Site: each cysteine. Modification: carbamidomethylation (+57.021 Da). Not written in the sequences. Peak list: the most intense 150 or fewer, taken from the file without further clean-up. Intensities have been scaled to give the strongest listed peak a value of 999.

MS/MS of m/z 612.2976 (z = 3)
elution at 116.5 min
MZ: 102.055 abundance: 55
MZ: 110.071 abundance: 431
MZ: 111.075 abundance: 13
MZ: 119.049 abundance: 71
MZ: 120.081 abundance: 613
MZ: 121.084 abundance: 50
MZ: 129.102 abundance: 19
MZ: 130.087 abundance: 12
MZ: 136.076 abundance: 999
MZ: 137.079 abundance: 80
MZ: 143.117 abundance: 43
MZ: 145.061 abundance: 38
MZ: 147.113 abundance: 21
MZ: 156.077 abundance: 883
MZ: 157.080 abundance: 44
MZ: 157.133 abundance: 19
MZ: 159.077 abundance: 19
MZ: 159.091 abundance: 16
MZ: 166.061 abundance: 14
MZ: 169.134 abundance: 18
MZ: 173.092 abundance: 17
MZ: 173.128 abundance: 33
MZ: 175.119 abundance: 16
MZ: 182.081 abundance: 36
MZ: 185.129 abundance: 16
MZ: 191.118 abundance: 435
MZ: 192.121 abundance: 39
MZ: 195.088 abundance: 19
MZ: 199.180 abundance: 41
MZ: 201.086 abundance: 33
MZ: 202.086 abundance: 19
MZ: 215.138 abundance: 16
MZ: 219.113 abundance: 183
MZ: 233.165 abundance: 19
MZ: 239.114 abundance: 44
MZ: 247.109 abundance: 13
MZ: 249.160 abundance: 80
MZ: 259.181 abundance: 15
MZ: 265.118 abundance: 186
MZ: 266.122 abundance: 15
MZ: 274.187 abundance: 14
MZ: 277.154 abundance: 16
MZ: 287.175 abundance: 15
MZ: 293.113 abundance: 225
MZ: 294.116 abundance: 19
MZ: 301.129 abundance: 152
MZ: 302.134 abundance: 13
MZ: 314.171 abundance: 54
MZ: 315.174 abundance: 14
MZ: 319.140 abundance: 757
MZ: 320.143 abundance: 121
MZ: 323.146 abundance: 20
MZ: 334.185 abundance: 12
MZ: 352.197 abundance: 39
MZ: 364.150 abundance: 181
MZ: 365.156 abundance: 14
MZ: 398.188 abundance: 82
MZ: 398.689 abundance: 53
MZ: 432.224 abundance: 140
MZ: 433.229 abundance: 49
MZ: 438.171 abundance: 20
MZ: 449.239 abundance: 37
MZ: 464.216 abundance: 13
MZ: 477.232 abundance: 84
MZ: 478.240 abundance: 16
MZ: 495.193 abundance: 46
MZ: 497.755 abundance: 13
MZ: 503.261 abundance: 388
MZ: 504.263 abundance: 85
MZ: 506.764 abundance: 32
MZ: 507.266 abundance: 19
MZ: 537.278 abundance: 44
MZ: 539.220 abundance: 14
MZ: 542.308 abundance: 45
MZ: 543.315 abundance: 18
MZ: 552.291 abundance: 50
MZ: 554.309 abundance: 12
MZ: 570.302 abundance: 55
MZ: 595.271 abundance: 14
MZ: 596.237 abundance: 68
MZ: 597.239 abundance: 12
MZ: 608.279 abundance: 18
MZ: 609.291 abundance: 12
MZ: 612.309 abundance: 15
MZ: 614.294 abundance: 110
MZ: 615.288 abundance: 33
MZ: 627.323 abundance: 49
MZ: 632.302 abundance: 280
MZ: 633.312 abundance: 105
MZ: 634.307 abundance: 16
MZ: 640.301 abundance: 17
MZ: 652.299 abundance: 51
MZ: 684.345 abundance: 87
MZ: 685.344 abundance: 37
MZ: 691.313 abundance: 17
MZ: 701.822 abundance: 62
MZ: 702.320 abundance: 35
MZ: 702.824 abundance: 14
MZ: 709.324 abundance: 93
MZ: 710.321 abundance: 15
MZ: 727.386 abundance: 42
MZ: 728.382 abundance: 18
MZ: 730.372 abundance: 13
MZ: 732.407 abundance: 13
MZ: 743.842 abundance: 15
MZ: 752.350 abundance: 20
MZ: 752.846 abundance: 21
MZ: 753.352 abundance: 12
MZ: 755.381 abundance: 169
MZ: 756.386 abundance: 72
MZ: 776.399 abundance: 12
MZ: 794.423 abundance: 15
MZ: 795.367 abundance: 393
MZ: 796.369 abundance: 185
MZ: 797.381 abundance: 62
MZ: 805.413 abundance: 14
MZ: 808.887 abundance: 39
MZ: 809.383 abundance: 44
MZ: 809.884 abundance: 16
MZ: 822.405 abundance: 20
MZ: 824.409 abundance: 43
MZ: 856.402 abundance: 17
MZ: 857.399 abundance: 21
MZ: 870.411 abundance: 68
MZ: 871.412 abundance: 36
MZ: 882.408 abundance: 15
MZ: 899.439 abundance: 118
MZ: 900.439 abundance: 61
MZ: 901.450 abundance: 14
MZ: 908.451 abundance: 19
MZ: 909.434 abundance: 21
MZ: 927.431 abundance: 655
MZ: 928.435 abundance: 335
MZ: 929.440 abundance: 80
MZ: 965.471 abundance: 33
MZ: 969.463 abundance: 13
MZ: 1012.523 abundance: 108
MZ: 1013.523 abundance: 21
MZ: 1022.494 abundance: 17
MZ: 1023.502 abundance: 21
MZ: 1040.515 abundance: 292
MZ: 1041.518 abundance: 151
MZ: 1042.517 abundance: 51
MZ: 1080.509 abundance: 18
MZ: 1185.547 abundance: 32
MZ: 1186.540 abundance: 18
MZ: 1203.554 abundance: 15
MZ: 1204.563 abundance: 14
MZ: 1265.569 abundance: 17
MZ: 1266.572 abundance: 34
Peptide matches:
1. AFITHGGAN[Deamidated]GIYEAIYH (0.99)
PTMs: deamidation on N9 | Elemental formula: C85H119N21O25 | Monoisotopic mass: 1833.8686 Da | Precursor mass error: +1.3 ppm | Share of listed intensity explained: 87% | Backbone bonds with an ion: 15 of 16
Identified fragments: 156.077 = y1 +H | 319.140 = y2 +Y | 432.224 = y3 +I | 503.261 = y4 +A | 632.302 = y5 +E | 795.367 = y6 +Y | 398.188 = y6++ | 908.451 = y7 +I | 965.471 = y8 +G | 1265.569 = y12 | 701.822 = y13++ +H | 752.350 = y14++ +T | 808.887 = y15++ +I | 219.113 = b2 +AF | 570.302 = b5 +ITH | 627.323 = b6 +G | 684.345 = b7 +G | 755.381 = b8 +A | 870.411 = b9 +N[Deamidated] | 927.431 = b10 +G | 464.216 = b10++ | 1040.515 = b11 +I | 301.129 = y2-H2O | 614.294 = y5-H2O | 552.291 = b5-H2O | 191.118 = a2 | 542.308 = a5 | 727.386 = a8 | 899.439 = a10 | 1012.523 = a11 | 157.133 = internal AI-CO | 173.092 = internal EA-CO | 185.129 = internal AI | 195.088 = internal HG | 201.086 = internal EA | 215.138 = internal IT | 239.114 = internal TH | 249.160 = internal IY-CO | 265.118 = internal YE-CO | 277.154 = internal IY | 293.113 = internal YE | 314.171 = internal EAI | 323.146 = internal HGGA | 334.185 = internal ITH-H2O | 352.197 = internal ITH | 364.150 = internal YEA | 477.232 = internal IYEA | 102.055 = Imm-E | 110.071 = Imm-H | 120.081 = Imm-F | 136.076 = Imm-Y | 111.075 = Imm-H 13C | 121.084 = Imm-F 13C | 137.079 = Imm-Y 13C | 157.080 = y1 13C | 192.121 = a2 13C | 266.122 = internal YE-CO 13C | 294.116 = internal YE 13C | 302.134 = y2-H2O 13C | 315.174 = internal EAI 13C | 320.143 = y2 13C | 365.156 = internal YEA 13C | 398.689 = y6++ 13C | 433.229 = y3 13C | 478.240 = internal IYEA 13C | 504.263 = y4 13C | 543.315 = a5 13C | 633.312 = y5 13C | 685.344 = b7 13C | 702.320 = y13++ 13C | 702.824 = y13++ 13C2 | 752.846 = y14++ 13C | 753.352 = y14++ 13C2 | 756.386 = b8 13C | 796.369 = y6 13C | 809.383 = y15++ 13C | 809.884 = y15++ 13C2 | 871.412 = b9 13C | 900.439 = a10 13C | 901.450 = a10 13C2 | 928.435 = b10 13C | 929.440 = b10 13C2 | 1013.523 = a11 13C | 1041.518 = b11 13C | 1042.517 = b11 13C2

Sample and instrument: The specimen is from Homo sapiens. Sample details: method: Q Exactive, LC-MS/MS. Frag. method: HCD.